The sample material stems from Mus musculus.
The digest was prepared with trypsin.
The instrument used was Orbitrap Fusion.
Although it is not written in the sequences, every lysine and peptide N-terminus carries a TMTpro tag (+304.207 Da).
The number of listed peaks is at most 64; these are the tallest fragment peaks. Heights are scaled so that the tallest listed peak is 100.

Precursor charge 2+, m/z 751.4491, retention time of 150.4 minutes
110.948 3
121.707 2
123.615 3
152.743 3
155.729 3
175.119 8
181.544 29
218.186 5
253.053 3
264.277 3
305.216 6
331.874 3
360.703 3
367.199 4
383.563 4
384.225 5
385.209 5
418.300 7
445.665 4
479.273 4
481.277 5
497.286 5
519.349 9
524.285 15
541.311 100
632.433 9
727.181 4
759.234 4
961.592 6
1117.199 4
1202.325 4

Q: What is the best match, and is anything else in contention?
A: LTLLTDPPTAR
Estimated confidence: 99%
Other contenders: none close

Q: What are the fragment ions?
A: 175.119 y1+, 305.216 cleaved tag, 367.199 int PPTA, 418.300 b1+, 519.349 b2+, 524.285 y5-NH3+, 541.311 y5+, 632.433 b3+, 961.592 b6+

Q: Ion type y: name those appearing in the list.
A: y1 and y5.

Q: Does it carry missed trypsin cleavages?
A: Zero.